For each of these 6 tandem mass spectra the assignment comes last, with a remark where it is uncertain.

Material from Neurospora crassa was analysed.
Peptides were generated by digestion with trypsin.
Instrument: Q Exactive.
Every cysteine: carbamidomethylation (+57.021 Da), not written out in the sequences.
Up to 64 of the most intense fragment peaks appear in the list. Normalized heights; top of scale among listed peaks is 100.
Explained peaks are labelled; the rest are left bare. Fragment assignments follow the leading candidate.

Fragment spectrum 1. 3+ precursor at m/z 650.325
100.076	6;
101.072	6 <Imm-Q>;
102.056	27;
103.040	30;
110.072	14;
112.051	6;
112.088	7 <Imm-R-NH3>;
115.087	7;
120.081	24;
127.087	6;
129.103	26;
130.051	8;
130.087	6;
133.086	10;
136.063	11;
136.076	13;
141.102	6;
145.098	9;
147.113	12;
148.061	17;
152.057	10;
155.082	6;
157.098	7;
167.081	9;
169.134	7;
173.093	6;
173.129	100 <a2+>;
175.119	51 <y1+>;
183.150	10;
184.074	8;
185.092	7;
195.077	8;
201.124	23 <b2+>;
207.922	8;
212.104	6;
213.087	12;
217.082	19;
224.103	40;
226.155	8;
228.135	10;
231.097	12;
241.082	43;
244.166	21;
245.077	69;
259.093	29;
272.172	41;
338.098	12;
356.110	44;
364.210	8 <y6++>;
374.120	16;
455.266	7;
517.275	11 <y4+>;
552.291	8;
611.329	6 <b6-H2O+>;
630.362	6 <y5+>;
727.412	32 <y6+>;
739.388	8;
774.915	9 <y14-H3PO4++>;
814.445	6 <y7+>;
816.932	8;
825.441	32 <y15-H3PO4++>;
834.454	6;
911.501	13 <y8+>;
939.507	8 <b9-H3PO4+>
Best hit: SLTGNRLS(+79.97)QPSPIQVDR picked at isotope +1 [60%] / SLT(+79.97)GNRLSQPSPIQVDR picked at isotope +1 [35%]
The peaks do not settle the modification site.
Protein: Uncharacterized protein (NCU09370, V5IQW5) | Observed mass: 1947.953 Da (M+1 peak)

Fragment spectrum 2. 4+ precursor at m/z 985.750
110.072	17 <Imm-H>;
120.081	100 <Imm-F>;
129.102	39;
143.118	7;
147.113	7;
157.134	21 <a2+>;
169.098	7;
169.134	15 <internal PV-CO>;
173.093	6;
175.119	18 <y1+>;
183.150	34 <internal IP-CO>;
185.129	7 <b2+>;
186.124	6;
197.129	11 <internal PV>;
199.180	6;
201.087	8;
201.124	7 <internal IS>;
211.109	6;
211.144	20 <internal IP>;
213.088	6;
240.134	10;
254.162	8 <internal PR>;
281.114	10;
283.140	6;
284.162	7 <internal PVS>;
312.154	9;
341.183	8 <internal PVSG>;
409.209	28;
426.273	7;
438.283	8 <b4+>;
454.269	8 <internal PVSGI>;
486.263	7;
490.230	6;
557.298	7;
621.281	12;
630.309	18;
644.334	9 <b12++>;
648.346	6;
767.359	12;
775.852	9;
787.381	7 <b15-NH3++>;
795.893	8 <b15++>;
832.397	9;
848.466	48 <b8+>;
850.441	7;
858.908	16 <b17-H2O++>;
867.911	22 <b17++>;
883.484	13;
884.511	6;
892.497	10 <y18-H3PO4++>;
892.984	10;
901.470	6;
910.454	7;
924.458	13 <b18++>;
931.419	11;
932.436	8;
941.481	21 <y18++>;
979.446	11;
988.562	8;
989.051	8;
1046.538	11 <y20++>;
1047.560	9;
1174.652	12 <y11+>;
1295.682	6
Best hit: AIPRPQQGHSTNSSESGIPIPVSGISS(+79.97)PTKPTSAFGLR picked at isotope +1 [60%] / AIPRPQQGHSTNSSESGIPIPVSGIS(+79.97)SPTKPTSAFGLR picked at isotope +1 [15%] / AIPRPQQGHSTNSSESGIPIPVS(+79.97)GISSPTKPTSAFGLR picked at isotope +1 [10%]
The peaks do not settle the modification site.
Protein: Protein stu-1 (stu-1, Q7S9L2) | Observed mass: 3938.971 Da (M+1 peak)

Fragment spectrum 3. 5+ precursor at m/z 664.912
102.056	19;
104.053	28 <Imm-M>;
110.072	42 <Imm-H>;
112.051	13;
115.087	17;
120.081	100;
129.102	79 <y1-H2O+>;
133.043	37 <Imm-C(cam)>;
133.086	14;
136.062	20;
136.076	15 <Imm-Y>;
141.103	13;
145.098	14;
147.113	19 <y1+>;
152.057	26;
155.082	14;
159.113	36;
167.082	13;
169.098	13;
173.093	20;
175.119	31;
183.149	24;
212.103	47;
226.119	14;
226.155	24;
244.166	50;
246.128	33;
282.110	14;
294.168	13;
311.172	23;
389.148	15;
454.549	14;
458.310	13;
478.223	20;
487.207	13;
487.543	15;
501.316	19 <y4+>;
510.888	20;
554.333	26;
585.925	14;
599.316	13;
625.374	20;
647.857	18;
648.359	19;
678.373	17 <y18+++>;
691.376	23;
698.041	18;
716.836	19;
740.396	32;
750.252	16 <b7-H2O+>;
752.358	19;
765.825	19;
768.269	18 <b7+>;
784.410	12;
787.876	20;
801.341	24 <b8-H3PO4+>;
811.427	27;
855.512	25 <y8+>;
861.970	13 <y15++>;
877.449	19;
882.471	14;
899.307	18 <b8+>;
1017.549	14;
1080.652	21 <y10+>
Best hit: RNT(+79.97)GDSGMCIDPNVNLDHYPKPTGVPTRK picked at isotope +1 [40%] / RNTGDS(+79.97)GMCIDPNVNLDHYPKPTGVPTRK picked at isotope +1 [25%] / RNT(+79.97)GDSGMCIDPN(+0.98)VNLDHYPKPTGVPTRK [20%]
Protein: FYVE-type domain-containing protein (NCU08974, Q7S2Z5) | Observed mass: 3319.524 Da (M+1 peak)

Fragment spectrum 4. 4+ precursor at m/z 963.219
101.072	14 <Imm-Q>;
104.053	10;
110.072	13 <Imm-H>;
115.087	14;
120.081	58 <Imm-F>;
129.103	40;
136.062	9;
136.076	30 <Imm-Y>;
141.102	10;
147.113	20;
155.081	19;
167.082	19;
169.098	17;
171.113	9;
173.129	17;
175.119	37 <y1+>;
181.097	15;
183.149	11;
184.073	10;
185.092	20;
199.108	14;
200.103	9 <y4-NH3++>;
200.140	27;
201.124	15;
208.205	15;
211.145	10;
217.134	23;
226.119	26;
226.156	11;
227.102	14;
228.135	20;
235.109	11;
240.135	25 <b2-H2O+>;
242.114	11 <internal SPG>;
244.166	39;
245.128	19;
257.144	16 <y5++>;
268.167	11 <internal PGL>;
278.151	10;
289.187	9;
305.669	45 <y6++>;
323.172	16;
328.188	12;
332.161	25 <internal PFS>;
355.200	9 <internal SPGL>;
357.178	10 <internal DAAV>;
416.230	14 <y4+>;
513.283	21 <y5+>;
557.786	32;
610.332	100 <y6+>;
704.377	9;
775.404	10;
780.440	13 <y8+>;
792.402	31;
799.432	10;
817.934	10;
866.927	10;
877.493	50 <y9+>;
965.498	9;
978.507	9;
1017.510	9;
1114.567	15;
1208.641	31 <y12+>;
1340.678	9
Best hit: EKT(+79.97)PPPEDAAVNPLHQTLAYDATTPFSPGLPPPSGR picked at isotope +1 [55%]
Observed mass: 3848.847 Da (M+1 peak)

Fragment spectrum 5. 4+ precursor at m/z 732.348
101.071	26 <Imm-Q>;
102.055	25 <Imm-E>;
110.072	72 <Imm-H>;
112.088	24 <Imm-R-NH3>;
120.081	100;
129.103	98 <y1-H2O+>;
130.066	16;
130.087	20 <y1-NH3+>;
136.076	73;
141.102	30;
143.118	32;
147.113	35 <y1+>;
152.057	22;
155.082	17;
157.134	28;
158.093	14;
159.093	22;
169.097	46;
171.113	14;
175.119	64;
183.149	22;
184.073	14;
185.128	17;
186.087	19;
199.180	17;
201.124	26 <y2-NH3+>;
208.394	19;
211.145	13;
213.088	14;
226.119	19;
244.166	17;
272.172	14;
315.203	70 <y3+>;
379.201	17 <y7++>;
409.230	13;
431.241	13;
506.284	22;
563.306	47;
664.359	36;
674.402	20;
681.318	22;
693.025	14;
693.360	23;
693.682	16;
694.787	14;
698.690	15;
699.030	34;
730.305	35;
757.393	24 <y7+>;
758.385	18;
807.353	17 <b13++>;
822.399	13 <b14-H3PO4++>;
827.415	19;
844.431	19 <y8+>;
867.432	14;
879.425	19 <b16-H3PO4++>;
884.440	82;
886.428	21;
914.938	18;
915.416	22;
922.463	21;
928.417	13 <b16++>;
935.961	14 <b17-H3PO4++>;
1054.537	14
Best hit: TRS(+79.97)HSEDQPREPIQGGLLSPDMVPAK picked at isotope +1 [35%] / TRSHS(+79.97)EDQPREPIQGGLLSPDMVPAK picked at isotope +1 [25%] / T(+79.97)RSHSEDQPREPIQGGLLSPDMVPAK picked at isotope +1 [25%]
The peaks do not settle the modification site.
Protein: non-specific serine/threonine protein kinase (stk-31, Q7S6A6) | Observed mass: 2925.363 Da (M+1 peak)

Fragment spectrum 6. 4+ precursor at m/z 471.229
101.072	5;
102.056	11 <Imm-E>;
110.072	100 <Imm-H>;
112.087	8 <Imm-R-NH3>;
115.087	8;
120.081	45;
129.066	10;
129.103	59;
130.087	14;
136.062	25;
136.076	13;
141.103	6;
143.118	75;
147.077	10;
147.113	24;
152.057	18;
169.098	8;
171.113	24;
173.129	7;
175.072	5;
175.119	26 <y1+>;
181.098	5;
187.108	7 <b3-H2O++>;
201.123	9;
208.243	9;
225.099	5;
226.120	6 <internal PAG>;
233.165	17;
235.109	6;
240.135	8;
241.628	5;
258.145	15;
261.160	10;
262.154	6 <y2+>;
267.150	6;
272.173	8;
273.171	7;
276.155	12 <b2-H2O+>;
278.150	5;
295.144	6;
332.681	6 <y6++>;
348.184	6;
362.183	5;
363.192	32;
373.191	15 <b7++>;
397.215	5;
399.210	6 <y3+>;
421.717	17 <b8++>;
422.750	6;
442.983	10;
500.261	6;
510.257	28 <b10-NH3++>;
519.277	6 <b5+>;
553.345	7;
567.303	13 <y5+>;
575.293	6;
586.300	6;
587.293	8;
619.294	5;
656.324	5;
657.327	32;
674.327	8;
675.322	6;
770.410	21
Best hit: HRPAGPEPPPT(+79.97)PPAHSR picked at isotope +1 [99%]
Calculated mass: 1879.8843 Da | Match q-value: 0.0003 | Protein: Uncharacterized protein (NCU01349, Q1K7S9) | Observed mass: 1880.887 Da (M+1 peak)